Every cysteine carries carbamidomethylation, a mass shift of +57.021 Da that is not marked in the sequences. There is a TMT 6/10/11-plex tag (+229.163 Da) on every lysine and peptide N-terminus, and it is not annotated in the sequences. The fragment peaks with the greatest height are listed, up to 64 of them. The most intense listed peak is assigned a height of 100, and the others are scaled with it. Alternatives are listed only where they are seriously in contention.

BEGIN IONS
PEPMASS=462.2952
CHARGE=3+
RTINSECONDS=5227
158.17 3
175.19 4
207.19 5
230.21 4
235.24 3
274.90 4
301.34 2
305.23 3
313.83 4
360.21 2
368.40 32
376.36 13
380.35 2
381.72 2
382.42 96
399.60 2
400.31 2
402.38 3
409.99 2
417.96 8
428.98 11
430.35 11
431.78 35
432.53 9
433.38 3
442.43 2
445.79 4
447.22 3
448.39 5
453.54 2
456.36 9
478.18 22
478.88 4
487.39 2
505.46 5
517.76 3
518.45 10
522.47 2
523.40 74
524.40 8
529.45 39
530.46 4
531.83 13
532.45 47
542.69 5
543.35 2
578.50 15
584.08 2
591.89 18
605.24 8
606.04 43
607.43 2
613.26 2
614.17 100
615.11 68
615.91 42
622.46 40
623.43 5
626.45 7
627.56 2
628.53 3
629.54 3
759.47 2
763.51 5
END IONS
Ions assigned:
* 382.42 = b5++
* 523.40 = y2
* 622.46 = y3
* 529.45 = b3
* 431.78 = b6++
* 478.18 = y6++
* 376.36 = y1
* 430.35 = b2
* 428.98 = y5++
* 456.36 = precursor-H2O+++
* 524.40 = y2 iso1
* 626.45 = b4
* 623.43 = y3 iso1
* 763.51 = b5
* 530.46 = b3 iso1
* 402.38 = a2
* 759.47 = y4
* 627.56 = b4 iso1
Ranked matches:
#1 SIVPHVFK - 99%
Modifications: only the fixed ones
Matched intensity: 43%
Organism: Homo sapiens
Measured neutral mass: 1383.864 Da

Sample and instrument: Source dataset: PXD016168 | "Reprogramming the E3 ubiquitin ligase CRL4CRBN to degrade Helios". Sampled organism(s): Homo sapiens. Sample conditions: run type: fraction series; strain: Jurkat; material: cells; health: T-cell acute lymphoblastic leukemia cell line; time: 4 hours; tmt channels: vehicle (DMSO) x3, ALV1 1 µM, ALV2 1 µM; fraction: 23. Proteolysis: trypsin. Note that the data were acquired on Orbitrap Fusion Lumos with CID fragmentation. Low-resolution MS/MS; allow 0.5 m/z on fragment masses.